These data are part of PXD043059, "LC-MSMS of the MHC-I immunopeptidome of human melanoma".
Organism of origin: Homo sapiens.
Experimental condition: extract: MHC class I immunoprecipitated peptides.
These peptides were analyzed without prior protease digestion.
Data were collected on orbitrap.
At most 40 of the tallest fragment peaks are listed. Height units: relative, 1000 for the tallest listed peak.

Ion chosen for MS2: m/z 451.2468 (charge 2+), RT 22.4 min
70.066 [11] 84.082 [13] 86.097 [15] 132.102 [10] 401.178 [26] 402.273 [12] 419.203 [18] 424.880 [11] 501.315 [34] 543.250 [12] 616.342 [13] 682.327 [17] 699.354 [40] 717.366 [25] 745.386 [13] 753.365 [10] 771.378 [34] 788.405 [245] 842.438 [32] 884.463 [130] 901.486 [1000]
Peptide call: REDAARAI, 0.90
Modified residues: none
Molecular formula: C36H64N14O13
Monoisotopic mass: 900.4777 Da
Precursor mass error: +1.5 ppm
Intensity explained: 69%
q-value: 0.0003
From protein: Eukaryotic translation initiation factor 3 subunit G (EIF3G, O75821)
Position in protein: 290-297
Neutral mass: 900.479 Da
Fragment ions:
86.097,imm L/I
132.102,y1
401.178,b3
501.315,y5
543.250,b5
616.342,y6
682.327,b6-NH3
699.354,b6
745.386,y7
753.365,b7-NH3
901.486,precursor